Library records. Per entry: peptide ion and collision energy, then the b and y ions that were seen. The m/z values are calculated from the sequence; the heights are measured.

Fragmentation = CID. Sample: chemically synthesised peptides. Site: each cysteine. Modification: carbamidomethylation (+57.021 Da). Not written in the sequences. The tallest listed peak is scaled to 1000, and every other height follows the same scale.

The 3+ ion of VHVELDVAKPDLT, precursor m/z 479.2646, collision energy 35
[237.135, 210] b_2
[322.684, 30] y_6^2+
[336.203, 50] b_3
[347.182, 80] b_6^2+
[372.219, 90] y_7^2+
[396.716, 230] b_7^2+
[429.732, 20] y_8^2+
[432.235, 110] b_8^2+
[445.229, 40] y_4
[465.246, 50] b_4
[496.282, 20] b_9^2+
[573.324, 100] y_5
[578.330, 50] b_5
[602.322, 140] b_11^2+
[644.361, 260] y_6
[658.864, 1000] b_12^2+
[693.357, 310] b_6
[743.430, 20] y_7
[792.425, 100] b_7
[863.462, 80] b_8

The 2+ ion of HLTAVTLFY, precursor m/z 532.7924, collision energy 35
[182.081, 167] y_1
[329.150, 267] y_2
[368.721, 150] b_7^2+
[442.234, 1000] y_3
[522.303, 100] b_5
[543.281, 67] y_4
[623.351, 50] b_6
[736.435, 517] b_7
[883.504, 400] b_8

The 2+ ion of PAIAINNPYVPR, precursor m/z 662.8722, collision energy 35
[272.172, 930] y_2
[282.181, 230] b_3
[353.218, 380] b_4
[371.240, 210] y_3
[466.302, 230] b_5
[522.285, 10] y_9^2+
[534.303, 70] y_4
[578.827, 180] y_10^2+
[580.345, 140] b_6
[614.346, 40] y_11^2+
[631.356, 870] y_5
[694.388, 190] b_7
[745.399, 400] y_6
[791.441, 20] b_8
[859.442, 1000] y_7
[954.504, 130] b_9
[972.526, 500] y_8
[1043.563, 490] y_9
[1053.573, 930] b_10
[1150.625, 30] b_11
[1156.647, 150] y_10
[1227.684, 20] y_11

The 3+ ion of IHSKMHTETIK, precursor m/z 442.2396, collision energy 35
[130.602, 10] y_2^2+
[147.113, 30] y_1
[233.642, 80] b_4^2+
[251.150, 230] b_2
[361.245, 30] y_3
[364.701, 30] y_6^2+
[367.692, 40] b_6^2+
[430.221, 430] y_7^2+
[482.737, 10] b_8^2+
[490.287, 10] y_4
[494.268, 30] y_8^2+
[533.261, 70] b_9^2+
[537.784, 1000] y_9^2+
[589.803, 120] b_10^2+
[591.335, 70] y_5
[597.318, 100] b_5
[606.314, 140] y_10^2+
[728.394, 20] y_6
[859.434, 30] y_7

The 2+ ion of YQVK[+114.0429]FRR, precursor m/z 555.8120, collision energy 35
[175.119, 330] y_1
[292.129, 1000] b_2
[331.220, 40] y_2
[360.717, 100] y_4^2+
[391.198, 160] b_3
[410.251, 310] y_5^2+
[468.756, 90] b_6^2+
[474.280, 170] y_6^2+
[478.288, 120] y_3
[633.336, 90] b_4
[720.426, 110] y_4
[780.404, 70] b_5
[819.495, 110] y_5
[936.505, 650] b_6
[947.553, 10] y_6

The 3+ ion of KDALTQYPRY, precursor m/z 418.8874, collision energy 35
[182.081, 30] y_1
[218.121, 150] y_3^2+
[265.153, 30] b_5^2+
[299.653, 120] y_4^2+
[315.166, 20] b_3
[329.182, 110] b_6^2+
[338.182, 20] y_2
[363.682, 110] y_5^2+
[410.714, 560] b_7^2+
[428.250, 120] b_4
[435.235, 1000] y_3
[529.298, 120] b_5
[537.291, 60] b_9^2+
[598.298, 560] y_4
[657.357, 320] b_6
[726.357, 30] y_5
[820.420, 50] b_7

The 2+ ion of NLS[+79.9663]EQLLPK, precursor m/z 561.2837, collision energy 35
[228.134, 260] b_2
[244.166, 1000] y_2
[357.250, 430] y_3
[395.133, 70] b_3
[447.720, 20] y_7^2+
[470.334, 140] y_4
[504.262, 510] y_8^2+
[524.175, 120] b_4
[598.392, 120] y_5
[652.234, 80] b_5
[727.435, 170] y_6
[765.318, 220] b_6
[878.402, 540] b_7
[894.433, 870] y_7
[975.455, 20] b_8

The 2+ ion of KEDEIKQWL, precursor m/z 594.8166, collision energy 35
[258.145, 170] b_2
[287.671, 50] y_4^2+
[318.181, 500] y_2
[372.200, 20] b_6^2+
[373.172, 360] b_3
[408.734, 20] y_6^2+
[436.230, 50] b_7^2+
[446.240, 180] y_3
[466.248, 110] y_7^2+
[502.214, 240] b_4
[529.269, 940] b_8^2+
[530.769, 20] y_8^2+
[574.335, 660] y_4
[615.298, 1000] b_5
[687.419, 440] y_5
[743.393, 910] b_6
[816.461, 340] y_6
[871.452, 650] b_7
[931.488, 480] y_7
[1057.531, 30] b_8
[1060.531, 560] y_8

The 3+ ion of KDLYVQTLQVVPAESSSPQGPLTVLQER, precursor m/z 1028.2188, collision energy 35
[432.220, 30] y_3
[520.277, 10] b_4
[545.304, 100] y_4
[594.835, 30] b_10^2+
[619.345, 280] b_5
[644.373, 70] y_5
[662.865, 50] y_12^2+
[745.420, 50] y_6
[747.404, 30] b_6
[749.897, 20] y_14^2+
[792.935, 30] b_14^2+
[814.418, 30] y_15^2+
[836.451, 30] b_15^2+
[848.451, 30] b_7
[898.463, 1000] y_17^2+
[923.483, 80] b_17^2+
[947.997, 350] y_18^2+
[955.557, 100] y_8
[961.535, 90] b_8
[997.531, 60] y_19^2+
[1012.579, 150] y_9
[1061.561, 80] y_20^2+
[1064.550, 30] b_20^2+
[1089.594, 50] b_9
[1118.103, 20] y_21^2+
[1140.637, 20] y_10
[1168.626, 20] y_22^2+
[1169.618, 40] b_22^2+
[1188.662, 160] b_10
[1220.142, 60] b_23^2+
[1232.656, 40] y_23^2+
[1237.690, 380] y_11
[1269.676, 70] b_24^2+
[1282.190, 20] y_24^2+
[1287.731, 530] b_11
[1324.722, 60] y_12
[1326.218, 90] b_25^2+
[1390.247, 60] b_26^2+
[1411.754, 30] y_13
[1454.769, 30] b_27^2+
[1455.821, 40] b_13
[1498.786, 40] y_14
[1584.863, 10] b_14
[1758.927, 20] b_16
[1795.918, 80] y_17
[1845.959, 60] b_17